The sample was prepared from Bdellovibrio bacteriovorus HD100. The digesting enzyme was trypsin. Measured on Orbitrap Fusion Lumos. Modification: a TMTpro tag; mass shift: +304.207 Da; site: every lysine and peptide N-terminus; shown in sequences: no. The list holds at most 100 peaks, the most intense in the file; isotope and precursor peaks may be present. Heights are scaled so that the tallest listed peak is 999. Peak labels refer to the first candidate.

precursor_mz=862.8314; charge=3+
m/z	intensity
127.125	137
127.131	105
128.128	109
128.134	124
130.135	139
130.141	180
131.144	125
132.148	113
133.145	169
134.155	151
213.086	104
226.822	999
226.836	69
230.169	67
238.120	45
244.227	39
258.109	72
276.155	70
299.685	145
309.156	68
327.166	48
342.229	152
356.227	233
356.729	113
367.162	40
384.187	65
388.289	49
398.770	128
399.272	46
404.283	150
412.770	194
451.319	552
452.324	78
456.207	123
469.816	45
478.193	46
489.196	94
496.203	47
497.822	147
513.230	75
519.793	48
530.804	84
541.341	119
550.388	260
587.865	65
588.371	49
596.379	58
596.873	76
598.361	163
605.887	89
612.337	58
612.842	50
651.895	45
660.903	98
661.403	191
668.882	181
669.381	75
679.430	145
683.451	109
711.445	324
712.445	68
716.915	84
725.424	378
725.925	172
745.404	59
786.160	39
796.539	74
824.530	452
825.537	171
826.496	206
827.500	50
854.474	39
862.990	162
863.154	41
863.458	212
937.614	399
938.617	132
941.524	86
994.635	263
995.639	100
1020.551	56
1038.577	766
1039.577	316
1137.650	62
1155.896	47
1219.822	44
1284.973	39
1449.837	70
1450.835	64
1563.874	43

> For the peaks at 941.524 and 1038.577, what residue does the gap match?
The match is proline (P): gap 97.053, residue mass 97.053.

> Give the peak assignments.
tag reporter 127.125 | tag reporter 127.131 | tag reporter 128.128 | tag reporter 128.134 | tag reporter 130.135 | tag reporter 130.141 | tag reporter 131.144 | tag reporter 132.148 | tag reporter 133.145 | tag reporter 134.155 | int PD 213.086 | int QE 258.109 | b3²⁺ 299.685 | int PTQ-H2O 309.156 | int PTQ 327.166 | b4²⁺ 356.227 | b4²⁺+i 356.729 | int GPTQ 384.187 | b1 404.283 | b5²⁺ 412.770 | y1 451.319 | y1+i 452.324 | int PTQE 456.207 | int PDFE 489.196 | b7²⁺ 497.822 | y6²⁺ 519.793 | b2 541.341 | y2 550.388 | b9-H2O²⁺ 587.865 | b9-H2O²⁺+i 588.371 | b9²⁺ 596.873 | b3 598.361 | b10-H2O²⁺ 651.895 | b10²⁺ 660.903 | y3 679.430 | a4 683.451 | b4 711.445 | b4+i 712.445 | b11-NH3²⁺ 716.915 | b11²⁺ 725.424 | b11²⁺+i 725.925 | a5 796.539 | b5 824.530 | b5+i 825.537 | y4 826.496 | y4+i 827.500 | b6 937.614 | b6+i 938.617 | y5 941.524 | b7 994.635 | b7+i 995.639 | y6 1038.577 | y6+i 1039.577 | y7 1137.650 | b11 1449.837 | b11+i 1450.835

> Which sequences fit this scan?
VHGLILGPTQEVPDFEVK
ID confidence: almost certain, 99%

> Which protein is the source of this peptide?
Replication restart protein PriA (priA, Q6MGZ0), residues 44 to 61.

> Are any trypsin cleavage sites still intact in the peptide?
It has none.

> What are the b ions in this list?
b1, b2, b3, b4, b5, b6, b7, b9, b10 and b11.

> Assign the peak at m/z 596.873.
That peak, m/z 596.873, is b9²⁺: the first 9 residues (VHGLILGPT), charge 2+.